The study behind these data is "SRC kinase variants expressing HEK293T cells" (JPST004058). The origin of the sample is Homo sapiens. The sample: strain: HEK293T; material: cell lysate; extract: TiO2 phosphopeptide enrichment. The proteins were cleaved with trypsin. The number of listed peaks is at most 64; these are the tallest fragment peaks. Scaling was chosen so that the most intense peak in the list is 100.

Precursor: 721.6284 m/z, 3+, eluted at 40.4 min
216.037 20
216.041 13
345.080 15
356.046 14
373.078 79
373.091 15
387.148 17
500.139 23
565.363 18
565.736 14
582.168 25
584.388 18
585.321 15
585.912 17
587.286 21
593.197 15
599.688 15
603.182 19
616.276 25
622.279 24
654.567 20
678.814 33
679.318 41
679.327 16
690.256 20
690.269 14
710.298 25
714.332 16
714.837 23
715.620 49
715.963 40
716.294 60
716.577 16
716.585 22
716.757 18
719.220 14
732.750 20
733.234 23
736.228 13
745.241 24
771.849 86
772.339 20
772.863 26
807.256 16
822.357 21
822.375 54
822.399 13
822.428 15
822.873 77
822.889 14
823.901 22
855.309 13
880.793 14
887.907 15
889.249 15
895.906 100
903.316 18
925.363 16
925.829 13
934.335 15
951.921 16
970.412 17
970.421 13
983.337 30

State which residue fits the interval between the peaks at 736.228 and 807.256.
Gap 71.028: alanine (A), residue mass 71.037.

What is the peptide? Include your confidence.
Y[+79.9663]EFTDALLC[+57.0215]HDDELEGR
Match confidence: confident

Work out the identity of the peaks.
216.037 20 unassigned
216.041 13 a1
345.080 15 a2
356.046 14 unassigned
373.078 79 b2
373.091 15 unassigned
387.148 17 unassigned
500.139 23 unassigned
565.363 18 unassigned
565.736 14 y9^2
582.168 25 unassigned
584.388 18 unassigned
585.321 15 unassigned
585.912 17 unassigned
587.286 21 unassigned
593.197 15 unassigned
599.688 15 unassigned
603.182 19 b4-H2O
616.276 25 unassigned
622.279 24 y10^2
654.567 20 unassigned
678.814 33 y11^2
679.318 41 y11^2+i
679.327 16 unassigned
690.256 20 unassigned
690.269 14 unassigned
710.298 25 unassigned
714.332 16 y12^2
714.837 23 y12^2+i
715.620 49 parent-H2O^3
715.963 40 parent-NH3^3
716.294 60 parent-NH3^3+i
716.577 16 unassigned
716.585 22 unassigned
716.757 18 unassigned
719.220 14 unassigned
732.750 20 unassigned
733.234 23 unassigned
736.228 13 b5
745.241 24 unassigned
771.849 86 y13^2
772.339 20 unassigned
772.863 26 unassigned
807.256 16 b6
822.357 21 unassigned
822.375 54 y14^2
822.399 13 unassigned
822.428 15 unassigned
822.873 77 y14^2+i
822.889 14 unassigned
823.901 22 unassigned
855.309 13 unassigned
880.793 14 unassigned
887.907 15 unassigned
889.249 15 unassigned
895.906 100 y15^2
903.316 18 unassigned
925.363 16 unassigned
925.829 13 unassigned
934.335 15 unassigned
951.921 16 y16-NH3^2
970.412 17 unassigned
970.421 13 y8
983.337 30 unassigned

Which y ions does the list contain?
y8, y9, y10, y11, y12, y13, y14 and y15.

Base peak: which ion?
Ion: y15^2. m/z: 895.906. Corresponds to the last 15 residues (FTDALLCHDDELEGR), charge 2+.